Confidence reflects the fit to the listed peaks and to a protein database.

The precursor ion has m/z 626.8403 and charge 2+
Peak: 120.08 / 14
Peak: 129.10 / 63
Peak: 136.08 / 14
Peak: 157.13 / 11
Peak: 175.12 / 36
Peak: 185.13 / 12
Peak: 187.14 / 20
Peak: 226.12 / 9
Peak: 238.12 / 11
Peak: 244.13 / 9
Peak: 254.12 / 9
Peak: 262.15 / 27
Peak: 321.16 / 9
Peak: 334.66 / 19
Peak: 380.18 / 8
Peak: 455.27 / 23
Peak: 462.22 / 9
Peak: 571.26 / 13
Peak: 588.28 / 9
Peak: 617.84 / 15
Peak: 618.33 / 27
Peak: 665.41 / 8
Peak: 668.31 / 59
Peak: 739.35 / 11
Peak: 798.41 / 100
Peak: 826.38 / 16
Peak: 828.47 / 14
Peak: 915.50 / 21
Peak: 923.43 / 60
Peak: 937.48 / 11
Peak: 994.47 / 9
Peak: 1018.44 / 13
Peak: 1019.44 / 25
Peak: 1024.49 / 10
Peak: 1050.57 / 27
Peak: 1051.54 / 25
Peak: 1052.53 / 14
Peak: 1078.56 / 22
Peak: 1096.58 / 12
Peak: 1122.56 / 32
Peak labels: 798.41 is y6 | 175.12 is y1 | 1122.56 is y9-NH3 | 618.33 is prec-NH3 2+ | 1050.57 is a9 | 455.27 is b4 | 1078.56 is b9 | 915.50 is b8 | 617.84 is prec-H2O 2+ | 828.47 is b7 | 136.08 is Y immonium | 571.26 is y4-NH3 | 185.13 is b2 | 157.13 is a2 | 937.48 is y7-NH3 | 321.16 is y2-NH3 | 588.28 is y4 | 665.41 is b6
Ranking:
1. IANRPIYSYR, almost certain, 99%
Mods: none
Calculated monoisotopic mass: 1251.6724 Da
Precursor error: -5.1 ppm
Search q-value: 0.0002
From protein: cytochrome-c oxidase (Fjoh_2537, A5FGW0)
Position in protein: 228-237
Taxon: Flavobacterium johnsoniae

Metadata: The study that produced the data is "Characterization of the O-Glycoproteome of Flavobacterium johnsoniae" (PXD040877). Source species: Flavobacterium johnsoniae UW101. Recorded for this sample: strain: UW101; extract: SDS-PAGE gel bands, trypsin digest. Proteins were cut into peptides with trypsin. The measurements were made on Orbitrap Fusion Lumos.